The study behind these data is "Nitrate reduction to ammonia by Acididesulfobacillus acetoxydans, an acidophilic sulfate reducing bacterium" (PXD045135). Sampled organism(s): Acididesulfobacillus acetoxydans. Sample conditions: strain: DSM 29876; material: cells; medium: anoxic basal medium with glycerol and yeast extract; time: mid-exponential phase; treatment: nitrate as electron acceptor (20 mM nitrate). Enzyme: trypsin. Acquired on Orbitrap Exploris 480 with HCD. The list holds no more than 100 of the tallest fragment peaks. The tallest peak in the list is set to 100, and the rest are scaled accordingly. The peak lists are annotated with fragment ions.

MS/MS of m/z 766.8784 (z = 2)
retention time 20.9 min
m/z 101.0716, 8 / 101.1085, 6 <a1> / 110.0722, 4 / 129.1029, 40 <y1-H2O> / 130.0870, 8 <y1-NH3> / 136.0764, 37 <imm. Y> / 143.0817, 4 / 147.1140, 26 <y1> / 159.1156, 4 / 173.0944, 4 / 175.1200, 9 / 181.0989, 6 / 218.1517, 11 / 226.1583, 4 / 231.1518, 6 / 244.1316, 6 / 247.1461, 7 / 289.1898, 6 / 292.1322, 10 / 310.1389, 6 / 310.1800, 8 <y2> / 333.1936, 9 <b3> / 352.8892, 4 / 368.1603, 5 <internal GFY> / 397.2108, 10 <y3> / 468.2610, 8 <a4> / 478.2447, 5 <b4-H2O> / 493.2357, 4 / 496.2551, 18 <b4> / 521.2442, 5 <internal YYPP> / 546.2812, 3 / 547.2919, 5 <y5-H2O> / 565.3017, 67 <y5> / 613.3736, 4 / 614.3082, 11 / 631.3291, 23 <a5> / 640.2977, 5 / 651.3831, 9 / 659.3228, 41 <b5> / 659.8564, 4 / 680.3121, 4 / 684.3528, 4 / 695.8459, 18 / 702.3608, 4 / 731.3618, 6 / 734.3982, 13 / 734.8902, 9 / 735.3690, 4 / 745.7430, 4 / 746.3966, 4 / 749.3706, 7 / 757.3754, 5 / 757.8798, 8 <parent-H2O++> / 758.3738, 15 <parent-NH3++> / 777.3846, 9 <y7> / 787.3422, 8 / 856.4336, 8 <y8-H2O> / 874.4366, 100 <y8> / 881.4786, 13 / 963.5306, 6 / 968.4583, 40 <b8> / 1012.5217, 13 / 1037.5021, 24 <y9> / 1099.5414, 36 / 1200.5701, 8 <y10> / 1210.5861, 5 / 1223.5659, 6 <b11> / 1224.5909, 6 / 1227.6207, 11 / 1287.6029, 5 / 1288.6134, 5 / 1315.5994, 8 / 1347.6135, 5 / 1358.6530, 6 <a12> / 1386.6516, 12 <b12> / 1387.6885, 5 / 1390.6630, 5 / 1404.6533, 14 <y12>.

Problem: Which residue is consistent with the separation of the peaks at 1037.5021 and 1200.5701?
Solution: Gap 163.0680: tyrosine (Y), residue mass 163.0633.

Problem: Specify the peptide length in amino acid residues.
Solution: 13 residues long.

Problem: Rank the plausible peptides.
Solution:
1. KGFYYPPDPASYK: confident

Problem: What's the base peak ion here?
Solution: Peak m/z 874.4366 -> y8: the last 8 residues (PPDPASYK), charge 1+.

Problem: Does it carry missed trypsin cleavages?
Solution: 1 missed, following K1.